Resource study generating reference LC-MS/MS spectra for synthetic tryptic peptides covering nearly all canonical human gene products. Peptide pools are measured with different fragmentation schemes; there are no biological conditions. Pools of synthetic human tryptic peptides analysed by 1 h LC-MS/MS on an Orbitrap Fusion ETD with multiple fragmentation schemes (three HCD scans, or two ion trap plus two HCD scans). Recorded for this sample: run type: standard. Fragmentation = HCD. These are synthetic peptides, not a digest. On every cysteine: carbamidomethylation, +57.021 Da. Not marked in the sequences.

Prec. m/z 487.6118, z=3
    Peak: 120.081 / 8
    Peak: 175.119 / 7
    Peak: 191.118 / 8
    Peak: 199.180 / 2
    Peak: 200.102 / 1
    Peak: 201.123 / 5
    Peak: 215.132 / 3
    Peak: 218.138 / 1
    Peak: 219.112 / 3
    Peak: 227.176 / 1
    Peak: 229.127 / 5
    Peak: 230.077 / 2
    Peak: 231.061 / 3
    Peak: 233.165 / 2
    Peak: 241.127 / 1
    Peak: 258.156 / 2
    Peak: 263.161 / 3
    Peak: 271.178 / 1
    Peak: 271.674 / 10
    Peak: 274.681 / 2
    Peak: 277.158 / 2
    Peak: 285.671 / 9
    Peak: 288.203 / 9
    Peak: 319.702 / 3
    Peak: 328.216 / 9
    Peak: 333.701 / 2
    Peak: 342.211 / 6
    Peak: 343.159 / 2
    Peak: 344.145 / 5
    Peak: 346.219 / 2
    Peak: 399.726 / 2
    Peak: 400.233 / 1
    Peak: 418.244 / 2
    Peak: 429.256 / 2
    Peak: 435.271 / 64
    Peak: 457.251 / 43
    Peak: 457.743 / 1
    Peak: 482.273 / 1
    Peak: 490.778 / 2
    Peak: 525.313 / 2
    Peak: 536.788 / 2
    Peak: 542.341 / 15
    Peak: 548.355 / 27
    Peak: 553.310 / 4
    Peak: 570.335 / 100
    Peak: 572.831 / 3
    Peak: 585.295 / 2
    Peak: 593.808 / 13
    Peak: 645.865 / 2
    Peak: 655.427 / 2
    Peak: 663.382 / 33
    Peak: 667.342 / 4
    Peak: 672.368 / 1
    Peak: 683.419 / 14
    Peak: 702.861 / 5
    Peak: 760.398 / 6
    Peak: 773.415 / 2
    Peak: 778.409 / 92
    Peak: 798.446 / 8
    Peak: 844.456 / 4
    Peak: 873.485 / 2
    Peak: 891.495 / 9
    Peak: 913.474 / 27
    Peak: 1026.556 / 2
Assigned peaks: 175.119 (y(1) +R), 288.203 (y(2) +I), 435.271 (y(3) +F), 218.138 (y(3)²⁺), 548.355 (y(4) +I), 274.681 (y(4)²⁺), 663.382 (y(5) +D), 778.409 (y(6) +D), 891.495 (y(7) +L), 258.156 (b(2) +TR), 457.251 (b(4) +AQ), 229.127 (b(4)²⁺), 570.335 (b(5) +L), 285.671 (b(5)²⁺), 683.419 (b(6) +L), 342.211 (b(6)²⁺), 798.446 (b(7) +D), 399.726 (b(7)²⁺), 913.474 (b(8) +D), 1026.556 (b(9) +I), 271.178 (y(2)-NH3), 418.244 (y(3)-NH3), 760.398 (y(6)-H2O), 873.485 (y(7)-H2O), 241.127 (b(2)-NH3), 553.310 (b(5)-NH3), 277.158 (b(5)-NH3²⁺), 333.701 (b(6)-NH3²⁺), 429.256 (a(4)), 542.341 (a(5)), 655.427 (a(6)), 199.180 (LL-CO internal), 200.102 (AQ internal), 227.176 (LL internal), 231.061 (DD internal), 344.145 (LDD internal), 120.081 (imm. F)
Best candidate: TRAQLLDDIFIR 0.99
Chemical formula: C65H109N19O19; Calculated mass: 1459.8147 Da; Precursor error: -0.8 ppm; Explained intensity: 84%; Bonds covered: 9 of 11; Residues whose order the peaks leave open: T1-R2, A3-Q4